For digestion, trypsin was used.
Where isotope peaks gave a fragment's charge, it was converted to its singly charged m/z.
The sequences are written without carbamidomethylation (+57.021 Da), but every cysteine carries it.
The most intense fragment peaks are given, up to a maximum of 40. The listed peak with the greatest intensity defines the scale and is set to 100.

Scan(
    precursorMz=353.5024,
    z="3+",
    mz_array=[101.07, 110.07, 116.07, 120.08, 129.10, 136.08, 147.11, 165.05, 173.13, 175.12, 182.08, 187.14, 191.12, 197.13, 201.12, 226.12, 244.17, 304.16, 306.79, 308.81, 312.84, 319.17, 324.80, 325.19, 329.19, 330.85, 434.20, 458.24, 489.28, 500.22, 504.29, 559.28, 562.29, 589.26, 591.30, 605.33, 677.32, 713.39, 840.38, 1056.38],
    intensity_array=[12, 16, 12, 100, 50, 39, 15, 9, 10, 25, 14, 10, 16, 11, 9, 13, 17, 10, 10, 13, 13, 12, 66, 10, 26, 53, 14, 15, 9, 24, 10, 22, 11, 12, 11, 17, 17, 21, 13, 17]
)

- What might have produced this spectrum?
  AFYDKDGSR (prob. 0.99)

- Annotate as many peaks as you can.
  * 120.08 = immonium F
* 136.08 = immonium Y
* 175.12 = y1
* 191.12 = a2
* 319.17 = y3
* 434.20 = y4
* 562.29 = y5
* 677.32 = y6
* 840.38 = y7

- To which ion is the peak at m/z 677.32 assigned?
  At m/z 677.32: y6, corresponding to the last 6 residues (DKDGSR), charge 1+.

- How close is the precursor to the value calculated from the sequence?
  That is an error of +2.4 ppm, since the calculated m/z is 353.5016.

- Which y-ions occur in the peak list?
  y1, y3, y4, y5, y6 and y7.

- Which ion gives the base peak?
  Ion: immonium F. m/z: 120.08. Corresponds to the immonium ion of phenylalanine.